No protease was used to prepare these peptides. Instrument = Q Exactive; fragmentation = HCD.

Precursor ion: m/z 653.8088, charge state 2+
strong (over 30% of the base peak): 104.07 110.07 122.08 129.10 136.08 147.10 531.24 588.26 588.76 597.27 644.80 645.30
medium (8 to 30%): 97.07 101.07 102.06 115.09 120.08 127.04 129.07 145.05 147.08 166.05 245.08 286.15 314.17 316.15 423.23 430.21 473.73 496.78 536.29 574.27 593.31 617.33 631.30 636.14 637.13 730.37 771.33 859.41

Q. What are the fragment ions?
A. 102.06 (imm E) | 110.07 (imm H) | 286.15 (b2) | 430.21 (b7++) | 473.73 (b8++) | 531.24 (b9++) | 536.29 (b4) | 588.26 (b10++) | 593.31 (b5) | 644.80 (p-H2O++) | 645.30 (p-NH3++) | 730.37 (b6) | 771.33 (y7) | 859.41 (b7)

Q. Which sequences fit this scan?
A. REHLGHESDNL, firm, 99%

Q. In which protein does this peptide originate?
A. Anamorsin (CIAPIN1, Q6FI81), residues 144 to 154.

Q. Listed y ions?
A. y7.

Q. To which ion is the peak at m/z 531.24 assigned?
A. m/z 531.24 is b9++: the first 9 residues (REHLGHESD), charge 2+.

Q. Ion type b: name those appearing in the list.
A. b2, b4, b5, b6, b7, b8, b9 and b10.